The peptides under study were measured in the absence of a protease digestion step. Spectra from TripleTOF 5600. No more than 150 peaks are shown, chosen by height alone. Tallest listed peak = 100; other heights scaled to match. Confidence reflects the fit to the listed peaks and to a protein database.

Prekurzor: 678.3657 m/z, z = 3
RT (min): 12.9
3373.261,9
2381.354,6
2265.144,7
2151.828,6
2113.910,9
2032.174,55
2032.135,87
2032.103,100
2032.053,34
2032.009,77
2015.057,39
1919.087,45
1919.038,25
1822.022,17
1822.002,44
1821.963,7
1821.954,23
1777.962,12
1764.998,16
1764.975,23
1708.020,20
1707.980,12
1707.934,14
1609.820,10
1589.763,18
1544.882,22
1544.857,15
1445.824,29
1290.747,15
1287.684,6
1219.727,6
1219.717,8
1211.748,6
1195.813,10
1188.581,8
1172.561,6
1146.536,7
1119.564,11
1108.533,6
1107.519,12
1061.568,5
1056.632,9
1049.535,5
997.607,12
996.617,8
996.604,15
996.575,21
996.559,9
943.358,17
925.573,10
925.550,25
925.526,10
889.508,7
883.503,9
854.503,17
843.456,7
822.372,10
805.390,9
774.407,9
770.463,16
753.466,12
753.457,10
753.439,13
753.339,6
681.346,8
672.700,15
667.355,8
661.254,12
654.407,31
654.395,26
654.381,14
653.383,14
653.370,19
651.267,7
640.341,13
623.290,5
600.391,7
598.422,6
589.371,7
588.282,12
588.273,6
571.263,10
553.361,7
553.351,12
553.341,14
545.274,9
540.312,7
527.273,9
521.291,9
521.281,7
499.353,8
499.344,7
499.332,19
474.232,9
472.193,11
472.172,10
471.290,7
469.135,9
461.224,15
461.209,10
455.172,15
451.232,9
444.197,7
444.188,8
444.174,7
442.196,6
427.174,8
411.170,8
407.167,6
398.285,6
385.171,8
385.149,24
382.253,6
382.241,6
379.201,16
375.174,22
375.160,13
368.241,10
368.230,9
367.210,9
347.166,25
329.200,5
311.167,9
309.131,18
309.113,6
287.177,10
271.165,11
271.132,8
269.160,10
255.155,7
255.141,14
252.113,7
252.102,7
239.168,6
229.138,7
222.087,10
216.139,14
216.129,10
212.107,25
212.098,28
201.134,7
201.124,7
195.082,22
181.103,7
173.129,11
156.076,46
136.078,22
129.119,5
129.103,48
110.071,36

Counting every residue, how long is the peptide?
Residues: 20.

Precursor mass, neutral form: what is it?
In daltons, 2032.075, from (m/z − 1.00728) × 3.

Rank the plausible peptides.
NPGGYVAYSKAATVTGKLVH
Confidence: 99%
Could also be: none found

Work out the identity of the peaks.
156.076 [y1] | 255.141 [y2] | 368.230 [y3] | 553.341 [y5] | 654.395 [y6] | 753.466 [y7] | 854.503 [y8] | 925.550 [y9] | 996.575 [y10] | 1445.824 [y14] | 1544.882 [y15] | 1707.934 [y16] | 1764.975 [y17] | 1822.002 [y18] | 1919.038 [y19] | 212.107 [b2] | 588.282 [b6] | 822.372 [b8] | 252.102 [b3-NH3] | 472.193 [b5-NH3] | 571.263 [b6-NH3] | 681.346 [b14-H2O^2] | 672.700 [prec-NH3^3] | 379.201 [int. YSK] | 474.232 [int. PGGYV] | 545.274 [int. PGGYVA] | 110.071 [immonium H] | 136.078 [immonium Y]

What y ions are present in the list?
y1, y2, y3, y5, y6, y7, y8, y9, y10, y14, y15, y16, y17, y18 and y19.

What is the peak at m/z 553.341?
The ion at m/z 553.341 is y5, corresponding to the last 5 residues (GKLVH), charge 1+.